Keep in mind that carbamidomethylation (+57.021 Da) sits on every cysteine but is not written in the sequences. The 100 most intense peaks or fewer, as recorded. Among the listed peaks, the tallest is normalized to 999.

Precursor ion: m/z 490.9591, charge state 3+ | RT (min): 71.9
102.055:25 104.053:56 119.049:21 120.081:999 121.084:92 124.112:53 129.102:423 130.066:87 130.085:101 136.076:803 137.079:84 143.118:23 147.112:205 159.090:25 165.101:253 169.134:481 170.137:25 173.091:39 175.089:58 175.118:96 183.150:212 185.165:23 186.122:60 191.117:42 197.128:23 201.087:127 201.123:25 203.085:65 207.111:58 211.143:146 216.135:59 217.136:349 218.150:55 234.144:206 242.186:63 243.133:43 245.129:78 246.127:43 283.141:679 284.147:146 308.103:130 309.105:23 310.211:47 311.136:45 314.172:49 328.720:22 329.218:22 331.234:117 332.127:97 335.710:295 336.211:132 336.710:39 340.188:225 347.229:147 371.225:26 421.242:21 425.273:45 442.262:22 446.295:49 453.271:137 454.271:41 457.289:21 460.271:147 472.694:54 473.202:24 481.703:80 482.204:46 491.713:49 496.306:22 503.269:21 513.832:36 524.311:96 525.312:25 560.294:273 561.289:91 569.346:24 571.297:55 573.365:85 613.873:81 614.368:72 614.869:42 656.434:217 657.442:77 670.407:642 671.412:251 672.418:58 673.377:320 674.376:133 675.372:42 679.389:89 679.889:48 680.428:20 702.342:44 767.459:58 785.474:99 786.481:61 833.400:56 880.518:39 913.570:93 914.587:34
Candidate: IMAELKEPLVLSK
Match confidence: 99%
Backbone bonds with an ion: 10 of 12
Protein's organism: Saccharomyces cerevisiae
Stretches of unproven order: A3-E4, P8-L9
Identified fragments: y1 at 147.112, y2 at 234.144, y3 at 347.229, y4 at 446.295, y6 at 656.434, y6^2+ at 328.720, y7 at 785.474, y8 at 913.570, y8^2+ at 457.289, y9^2+ at 513.832, y11^2+ at 613.873, y12^2+ at 679.389, b2 at 245.129, y1-H2O at 129.102, y1-NH3 at 130.085, y2-H2O at 216.135, y3-H2O at 329.218, y7-H2O at 767.459, y10-H2O^2+ at 569.346, a2 at 217.136, imm. E at 102.055, imm. M at 104.053, y6 isotope at 657.442, y12^2+ isotope at 679.889, y7 isotope at 786.481

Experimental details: The sample analysed here came from Saccharomyces cerevisiae. The sample: strain: S288c (ATCC 204508); material: tryptic digest of whole cells with spiked-in protein digests; spike-in mixture: sample 1. Cleavage enzyme: trypsin. Data were collected with HCD fragmentation on Q Exactive.